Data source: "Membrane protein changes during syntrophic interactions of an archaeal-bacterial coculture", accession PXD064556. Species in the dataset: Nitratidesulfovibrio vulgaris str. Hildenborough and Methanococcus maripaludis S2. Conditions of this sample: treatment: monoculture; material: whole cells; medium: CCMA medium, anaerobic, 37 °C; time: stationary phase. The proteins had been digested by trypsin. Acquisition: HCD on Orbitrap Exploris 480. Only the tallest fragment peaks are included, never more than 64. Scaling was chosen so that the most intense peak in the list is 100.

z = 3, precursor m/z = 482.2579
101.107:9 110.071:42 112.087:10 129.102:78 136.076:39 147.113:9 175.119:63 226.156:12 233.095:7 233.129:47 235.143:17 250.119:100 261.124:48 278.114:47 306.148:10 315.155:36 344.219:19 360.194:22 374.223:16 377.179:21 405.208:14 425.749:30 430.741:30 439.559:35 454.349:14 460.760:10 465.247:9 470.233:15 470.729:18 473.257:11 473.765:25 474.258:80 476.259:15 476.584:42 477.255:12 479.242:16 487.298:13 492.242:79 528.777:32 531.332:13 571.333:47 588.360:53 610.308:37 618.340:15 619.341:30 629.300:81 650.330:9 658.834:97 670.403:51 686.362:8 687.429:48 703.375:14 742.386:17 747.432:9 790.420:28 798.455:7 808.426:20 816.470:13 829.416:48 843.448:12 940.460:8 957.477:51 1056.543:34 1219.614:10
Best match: KPYVQSIHSTER
P(correct): 99%
Competing matches: -
PTMs: none
Elemental formula: C63H101N19O20
Calculated monoisotopic mass: 1443.7470 Da
Share of listed intensity explained: 53%
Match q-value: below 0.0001
Protein match: Glycosyl transferase, group 1 (MMP1293, Q6LXQ6)
Protein's organism: Methanococcus maripaludis
Neutral mass: 1443.752 Da
Order not shown by the fragments: T10-E11
Ion assignments:
- 101.11: a1
- 110.07: imm(H)
- 112.09: imm(R-NH3)
- 136.08: imm(Y)
- 175.12: y1
- 226.16: b2
- 233.13: PY-CO internal
- 261.12: PY internal
- 306.15: y5-H2O 2+
- 315.16: y5 2+
- 360.19: PYV internal
- 405.21: y3
- 439.56: y11 3+
- 470.23: y8-H2O 2+
- 470.73: y8-NH3 2+
- 476.26: parent-H2O 3+
- 476.58: parent-NH3 3+
- 479.24: y8 2+
- 492.24: y4
- 528.78: y9 2+
- 610.31: y10 2+
- 629.30: y5
- 658.83: y11 2+
- 703.38: b6
- 742.39: y6
- 798.46: b7-H2O
- 816.47: b7
- 829.42: y7
- 957.48: y8
- 1056.54: y9
- 1219.61: y10